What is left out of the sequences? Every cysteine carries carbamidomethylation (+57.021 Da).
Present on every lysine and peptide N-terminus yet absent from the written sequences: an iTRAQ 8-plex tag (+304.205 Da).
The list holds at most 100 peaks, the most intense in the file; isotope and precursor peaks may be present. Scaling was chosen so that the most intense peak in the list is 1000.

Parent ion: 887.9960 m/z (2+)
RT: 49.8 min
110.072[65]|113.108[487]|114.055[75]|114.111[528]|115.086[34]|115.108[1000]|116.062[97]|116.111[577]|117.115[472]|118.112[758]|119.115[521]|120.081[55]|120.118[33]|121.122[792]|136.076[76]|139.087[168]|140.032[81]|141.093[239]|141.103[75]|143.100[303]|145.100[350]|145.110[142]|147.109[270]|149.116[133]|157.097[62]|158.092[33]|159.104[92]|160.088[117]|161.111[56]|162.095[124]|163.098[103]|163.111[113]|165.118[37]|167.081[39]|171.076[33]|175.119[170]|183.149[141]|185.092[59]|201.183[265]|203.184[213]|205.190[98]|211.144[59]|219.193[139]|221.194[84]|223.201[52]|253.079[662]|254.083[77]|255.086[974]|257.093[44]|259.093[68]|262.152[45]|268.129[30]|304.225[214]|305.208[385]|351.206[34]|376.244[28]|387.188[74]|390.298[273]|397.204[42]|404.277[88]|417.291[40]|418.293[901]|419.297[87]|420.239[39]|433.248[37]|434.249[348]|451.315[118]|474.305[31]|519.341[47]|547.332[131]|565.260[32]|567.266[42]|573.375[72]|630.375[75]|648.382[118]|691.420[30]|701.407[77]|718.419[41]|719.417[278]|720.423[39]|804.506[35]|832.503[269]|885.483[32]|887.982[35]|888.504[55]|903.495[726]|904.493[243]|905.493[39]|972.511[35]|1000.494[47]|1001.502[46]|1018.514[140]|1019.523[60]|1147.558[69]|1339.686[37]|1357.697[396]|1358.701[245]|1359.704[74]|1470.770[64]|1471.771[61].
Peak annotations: 175.12 y1 +R, 262.15 y2 +S, 474.31 y4 +VL, 573.38 y5 +V, 903.50 y9, 1018.51 y10 +D, 1147.56 y11 +E, 1357.70 y13 +PI, 418.29 b1 +I, 158.09 y1-17, 885.48 y9-18, 1339.69 y13-18, 390.30 a1, 113.11 tag reporter, 114.11 tag reporter, 115.11 tag reporter, 116.11 tag reporter, 117.12 tag reporter, 118.11 tag reporter, 119.12 tag reporter, 120.12 tag reporter, 121.12 tag reporter, 419.30 b1 13C, 904.49 y9 13C, 905.49 y9 13C2, 1019.52 y10 13C, 1358.70 y13 13C, 1359.70 y13 13C2
Suggested sequence: IPIEDGSGEVVLSR
Confidence: confident
Modifications: only the fixed ones; Elemental formula: C70[13C]7H131N20[15N]O26; Calculated mass: 1773.9779 Da; Cleavages seen: 8 of 13; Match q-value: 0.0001

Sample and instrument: The sample derives from Homo sapiens. Recorded for this sample: material: uterosacral ligament connective tissue. Proteins were proteolysed with trypsin. Measurements were performed with Q Exactive as the instrument.